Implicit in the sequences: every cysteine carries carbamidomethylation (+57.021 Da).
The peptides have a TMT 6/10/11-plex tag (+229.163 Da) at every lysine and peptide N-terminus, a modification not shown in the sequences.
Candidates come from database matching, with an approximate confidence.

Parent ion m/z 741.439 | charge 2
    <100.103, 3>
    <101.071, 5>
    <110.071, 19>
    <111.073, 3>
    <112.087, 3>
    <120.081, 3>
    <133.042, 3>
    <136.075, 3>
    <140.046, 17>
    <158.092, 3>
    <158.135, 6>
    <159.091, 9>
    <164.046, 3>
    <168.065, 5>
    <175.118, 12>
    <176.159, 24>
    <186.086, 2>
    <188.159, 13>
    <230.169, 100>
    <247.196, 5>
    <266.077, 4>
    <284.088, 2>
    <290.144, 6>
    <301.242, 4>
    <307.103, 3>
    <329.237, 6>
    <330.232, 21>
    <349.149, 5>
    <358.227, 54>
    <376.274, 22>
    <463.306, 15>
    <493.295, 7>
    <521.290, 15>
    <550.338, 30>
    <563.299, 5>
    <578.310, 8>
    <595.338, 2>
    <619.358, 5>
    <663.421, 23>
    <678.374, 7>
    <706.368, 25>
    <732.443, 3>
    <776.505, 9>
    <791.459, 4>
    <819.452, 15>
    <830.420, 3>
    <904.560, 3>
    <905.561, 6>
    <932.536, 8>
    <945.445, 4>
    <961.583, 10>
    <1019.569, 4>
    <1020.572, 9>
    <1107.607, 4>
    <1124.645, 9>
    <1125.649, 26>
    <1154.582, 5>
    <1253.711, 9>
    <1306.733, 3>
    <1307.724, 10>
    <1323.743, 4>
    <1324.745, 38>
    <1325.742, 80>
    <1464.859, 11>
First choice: QYGQILSSK (0.99)
PTMs: only the fixed ones | Molecular formula: C61[13C]8H114N14[15N]2O19 | Monoisotopic mass: 1480.8655 Da | Share of listed intensity explained: 51% | Bonds covered: 8 of 8 | Protein: RRM domain-containing protein (NEMVEDRAFT_v1g245351, A7SHQ6) | Observed mass: 1480.863 Da
Annotated peaks: y(1) (376.27), y(2) (463.31), y(3) (550.34), y(4) (663.42), y(5) (776.51), y(6) (904.56), y(7) (961.58), y(8) (1124.65), b(1) (358.23), b(2) (521.29), b(3) (578.31), b(4) (706.37), b(5) (819.45), b(6) (932.54), b(7) (1019.57), a(1) (330.23), a(2) (493.30), a(4) (678.37), a(5) (791.46), int YGQ (349.15), imm. Q (101.07), imm. Y (136.08), whole tag (230.17)

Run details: The sample was obtained from Nematostella vectensis. The protein sample was treated with trypsin for digestion. Run on Q Exactive.